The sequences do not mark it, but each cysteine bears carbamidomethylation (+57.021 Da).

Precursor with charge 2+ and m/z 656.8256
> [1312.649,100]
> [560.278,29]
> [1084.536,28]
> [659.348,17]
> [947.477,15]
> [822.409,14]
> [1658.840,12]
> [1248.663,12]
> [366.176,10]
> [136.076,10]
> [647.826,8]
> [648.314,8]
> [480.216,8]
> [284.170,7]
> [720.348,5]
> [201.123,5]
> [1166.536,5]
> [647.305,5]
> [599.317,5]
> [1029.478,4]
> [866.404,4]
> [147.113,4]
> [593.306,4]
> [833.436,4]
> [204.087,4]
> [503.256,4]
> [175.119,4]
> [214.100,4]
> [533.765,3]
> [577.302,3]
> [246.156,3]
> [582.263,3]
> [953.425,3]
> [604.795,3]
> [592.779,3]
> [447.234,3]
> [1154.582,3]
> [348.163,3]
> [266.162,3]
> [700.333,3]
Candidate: DIHNICIYHK
Estimated confidence: 99%
Elemental formula: C58H89N17O16S | Matched intensity: 65%
Annotation: Y immonium at 136.076; y1+ at 147.113; a2+ at 201.123; y2-H2O+ at 266.162; y2+ at 284.170; b3-H2O+ at 348.163; b3+ at 366.176; y3+ at 447.234; b4+ at 480.216; b5+ at 593.306; y9++ at 599.317; prec-H2O++ at 647.826; prec-NH3++ at 648.314; y5+ at 720.348; y6+ at 833.436; b7+ at 866.404; y7+ at 947.477; b8+ at 1029.478; y8+ at 1084.536; b9+ at 1166.536; prec+ at 1312.649

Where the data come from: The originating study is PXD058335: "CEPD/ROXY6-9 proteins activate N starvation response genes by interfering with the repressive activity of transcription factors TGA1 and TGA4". Sample from Arabidopsis thaliana. Sample conditions: strain: Col-0; material: root; treatment: biotin 150 µM, 1 h; extract: streptavidin pull-down of biotinylated proteins. Proteins were subjected to digestion with trypsin. MS used: Q Exactive HF. The peak lists were processed by MaxQuant, which moves fragments of known charge to their 1+ m/z.